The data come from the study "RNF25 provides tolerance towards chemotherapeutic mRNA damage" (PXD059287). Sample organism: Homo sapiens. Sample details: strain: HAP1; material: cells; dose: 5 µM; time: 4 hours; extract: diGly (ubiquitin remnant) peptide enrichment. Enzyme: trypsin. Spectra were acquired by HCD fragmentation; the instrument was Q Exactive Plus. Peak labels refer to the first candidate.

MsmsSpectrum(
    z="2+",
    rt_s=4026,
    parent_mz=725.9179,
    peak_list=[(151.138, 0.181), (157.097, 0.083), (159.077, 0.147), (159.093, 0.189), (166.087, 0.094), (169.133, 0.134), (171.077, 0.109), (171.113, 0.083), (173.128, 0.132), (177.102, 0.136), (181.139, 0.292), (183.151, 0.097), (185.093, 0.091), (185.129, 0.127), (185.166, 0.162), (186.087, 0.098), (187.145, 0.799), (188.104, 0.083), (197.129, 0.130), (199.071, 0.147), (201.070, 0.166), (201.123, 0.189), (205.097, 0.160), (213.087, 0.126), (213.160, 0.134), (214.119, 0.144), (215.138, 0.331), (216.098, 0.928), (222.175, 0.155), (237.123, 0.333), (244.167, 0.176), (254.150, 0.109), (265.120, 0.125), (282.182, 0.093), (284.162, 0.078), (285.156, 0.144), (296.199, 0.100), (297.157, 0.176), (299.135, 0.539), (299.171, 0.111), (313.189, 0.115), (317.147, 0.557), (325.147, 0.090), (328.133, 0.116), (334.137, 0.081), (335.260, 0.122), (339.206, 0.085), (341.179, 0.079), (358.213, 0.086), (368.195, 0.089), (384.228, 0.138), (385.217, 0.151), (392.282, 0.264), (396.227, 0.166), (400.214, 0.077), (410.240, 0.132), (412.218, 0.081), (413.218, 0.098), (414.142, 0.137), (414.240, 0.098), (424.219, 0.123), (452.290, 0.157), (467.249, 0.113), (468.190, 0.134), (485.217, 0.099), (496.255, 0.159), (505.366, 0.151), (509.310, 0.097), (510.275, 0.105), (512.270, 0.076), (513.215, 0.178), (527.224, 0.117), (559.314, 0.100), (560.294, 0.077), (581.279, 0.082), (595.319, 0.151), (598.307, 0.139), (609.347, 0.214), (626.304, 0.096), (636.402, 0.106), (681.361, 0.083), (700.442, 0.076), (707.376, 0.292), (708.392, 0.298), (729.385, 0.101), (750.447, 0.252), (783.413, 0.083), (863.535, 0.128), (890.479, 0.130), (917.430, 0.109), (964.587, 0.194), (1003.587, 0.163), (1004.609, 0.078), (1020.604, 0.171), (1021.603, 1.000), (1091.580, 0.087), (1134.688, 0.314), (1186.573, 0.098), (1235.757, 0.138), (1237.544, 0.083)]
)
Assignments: 151.14: y1, 222.18: y2, 335.26: y3, 392.28: y4, 505.37: y5, 636.40: y6, 750.45: y7, 863.54: y8, 964.59: y9, 1021.60: y10, 1134.69: y11, 216.10: b2, 317.15: b3, 1003.59: y10-18, 199.07: b2-17, 299.14: b3-18, 412.22: b4-18, 188.10: a2
Proposed sequence: TNTIGTLNMLGLAK(+4)
Probability: 99%
Lower-ranked matches: none in contention
Modified residues: a SILAC label on K14
Chemical formula: C62H107[2H]4N17O20S
Theoretical neutral mass: 1449.8163 Da
Error: +3.4 ppm
Matched intensity: 32%
Bond coverage: 12 of 13
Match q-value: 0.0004
Source protein: UDP-glucuronic acid decarboxylase 1 (UXS1, Q8NBZ7)
Order taken from the database: T1-N2